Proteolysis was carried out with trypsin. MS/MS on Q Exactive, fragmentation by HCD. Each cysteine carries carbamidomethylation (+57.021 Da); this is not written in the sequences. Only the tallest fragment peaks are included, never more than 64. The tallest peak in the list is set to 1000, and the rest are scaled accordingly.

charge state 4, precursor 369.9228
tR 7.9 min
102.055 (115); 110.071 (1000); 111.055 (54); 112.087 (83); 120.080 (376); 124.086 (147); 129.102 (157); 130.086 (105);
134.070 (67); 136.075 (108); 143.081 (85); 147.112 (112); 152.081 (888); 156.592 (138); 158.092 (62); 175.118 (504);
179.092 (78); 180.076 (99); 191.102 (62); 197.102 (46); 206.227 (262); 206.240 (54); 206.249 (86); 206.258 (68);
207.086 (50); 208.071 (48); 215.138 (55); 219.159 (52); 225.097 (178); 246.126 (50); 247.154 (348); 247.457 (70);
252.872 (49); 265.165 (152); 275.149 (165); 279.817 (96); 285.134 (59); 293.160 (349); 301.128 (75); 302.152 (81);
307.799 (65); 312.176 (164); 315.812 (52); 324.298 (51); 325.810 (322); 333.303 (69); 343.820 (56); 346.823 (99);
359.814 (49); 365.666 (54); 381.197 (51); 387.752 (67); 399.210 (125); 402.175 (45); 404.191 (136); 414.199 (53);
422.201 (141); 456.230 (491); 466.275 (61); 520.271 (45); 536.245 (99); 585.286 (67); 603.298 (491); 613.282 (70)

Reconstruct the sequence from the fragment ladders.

The precursor at m/z 369.9228, charge 4+, has a neutral mass of 1475.662 Da.

y ions: C-terminus first, starting mass water plus a proton (19.018):
y1 175.118: +156.100 = R
y2 312.176: +137.058 = H
y3 399.210: +87.034 = S
y4 456.230: +57.020 = G
y5 603.298: +147.068 = F
The whole peptide (MH+) lies 873.37 above the last y ion, matching a stretch that the mass alone does not identify

b series | from N-terminus | start H+ (1.007):
b1 180.076: +179.069 = H with the terminal +42.01
b2 293.160: +113.084 = L/I
b3 422.201: +129.041 = E
b4 536.245: +114.044 = N

Across the two ladders, b 536.245 to the complement of y 603.298: 338.13 = a stretch that the mass alone does not identify

What the steps support is [Acetyl]-HLEN[gap 338.13]FGSHR; they leave the rest open. Any L could be I.

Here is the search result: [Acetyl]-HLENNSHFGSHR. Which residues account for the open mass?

- NSH: calculated 338.134, observed 338.13
The whole peptide comes to 1475.665 Da, against 1475.662 measured.

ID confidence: high
Fragment assignments: 110.071 is immonium H, 152.081 is a1, 175.118 is y1, 603.298 is y5, 456.230 is y4, 120.080 is immonium F, 293.160 is b2, 225.097 is int. SH, 275.149 is b2-H2O, 312.176 is y2, 265.165 is a2, 422.201 is b3, 156.592 is y2²⁺, 404.191 is b3-H2O, 399.210 is y3, 102.055 is immonium E, 180.076 is b1, 536.245 is b4, 112.087 is immonium R-NH3, 302.152 is y5²⁺, 247.457 is y6³⁺, 585.286 is y5-H2O, 191.102 is y3-H2O²⁺, 158.092 is y1-NH3, 285.134 is int. HF, 365.666 is p-NH3⁴⁺, 414.199 is y7²⁺, 381.197 is y3-H2O, 207.086 is int. SH-H2O, 197.102 is int. SH-CO